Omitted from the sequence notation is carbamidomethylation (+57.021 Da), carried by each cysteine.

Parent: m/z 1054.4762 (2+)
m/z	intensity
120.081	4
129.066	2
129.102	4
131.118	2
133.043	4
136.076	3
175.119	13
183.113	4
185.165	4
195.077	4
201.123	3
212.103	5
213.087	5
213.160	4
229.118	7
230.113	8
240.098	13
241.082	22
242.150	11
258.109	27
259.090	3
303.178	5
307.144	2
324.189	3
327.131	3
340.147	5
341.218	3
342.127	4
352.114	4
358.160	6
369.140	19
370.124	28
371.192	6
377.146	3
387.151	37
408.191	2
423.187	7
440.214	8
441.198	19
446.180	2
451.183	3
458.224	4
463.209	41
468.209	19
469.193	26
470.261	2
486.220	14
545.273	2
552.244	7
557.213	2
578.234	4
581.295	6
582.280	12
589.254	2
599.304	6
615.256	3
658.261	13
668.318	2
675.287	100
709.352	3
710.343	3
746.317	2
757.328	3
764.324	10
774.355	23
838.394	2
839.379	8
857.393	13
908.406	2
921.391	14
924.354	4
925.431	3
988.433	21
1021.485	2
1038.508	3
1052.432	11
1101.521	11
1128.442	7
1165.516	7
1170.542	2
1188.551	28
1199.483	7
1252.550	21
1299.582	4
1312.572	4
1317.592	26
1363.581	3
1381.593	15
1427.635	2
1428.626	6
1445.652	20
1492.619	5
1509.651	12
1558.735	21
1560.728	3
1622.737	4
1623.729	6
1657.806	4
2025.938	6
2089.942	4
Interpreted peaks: {"175.119": "y1", "303.178": "y2", "463.209": "y3", "578.234": "y4", "675.287": "y5", "774.355": "y6", "921.391": "y7", "1052.432": "y8", "1165.516": "y9", "1252.550": "y10", "1381.593": "y11", "1509.651": "y12", "1622.737": "y13", "258.109": "b2", "387.151": "b3", "486.220": "b4", "599.304": "b5", "446.180": "y3-NH3", "658.261": "y5-NH3", "757.328": "y6-NH3", "857.393": "y7-CH4SO", "988.433": "y8-CH4SO", "1101.521": "y9-CH4SO", "1188.551": "y10-CH4SO", "1317.592": "y11-CH4SO", "1363.581": "y11-H2O", "1445.652": "y12-CH4SO", "1492.619": "y12-NH3", "746.317": "y12-H2O^2", "1558.735": "y13-CH4SO", "1657.806": "y14-CH4SO", "240.098": "b2-H2O", "241.082": "b2-NH3", "369.140": "b3-H2O", "370.124": "b3-NH3", "468.209": "b4-H2O", "469.193": "b4-NH3", "581.295": "b5-H2O", "582.280": "b5-NH3", "709.352": "b6-H2O", "710.343": "b6-NH3", "838.394": "b7-H2O", "839.379": "b7-NH3", "925.431": "b8-H2O", "1038.508": "b9-H2O", "1170.542": "b10-NH3", "230.113": "a2", "458.224": "a4", "183.113": "internal-SL-H2O", "185.165": "internal-VL-CO", "201.123": "internal-SL", "213.087": "internal-PD", "213.160": "internal-VL", "229.118": "internal-EV", "242.150": "internal-LQ", "259.090": "internal-EE", "340.147": "internal-EEV-H2O", "341.218": "internal-VLQ", "358.160": "internal-EEV", "371.192": "internal-LQE", "470.261": "internal-EVLQ", "133.043": "C(cam) immonium", "1623.729": "y13 iso1"}
Top hit: QEEVLQESLMM(+15.99)VPDCQR
Assignment confidence: very high, 98%
Mods: oxidation on M11
Calculated mass: 2106.9384 Da
Precursor mass error: -0.3 ppm
Bond coverage: 15 of 16
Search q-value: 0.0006

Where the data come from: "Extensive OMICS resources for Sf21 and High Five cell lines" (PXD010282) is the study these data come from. Species in the dataset: Spodoptera frugiperda and Trichoplusia ni. Conditions of this sample: strain: Sf21; material: cells; extract: tryptic peptides, high pH reversed-phase prefractionated; method: MaxQuant Andromeda peak list, HCD FTMS. The digesting enzyme was trypsin. Note that fragments of known charge are reported as if singly charged.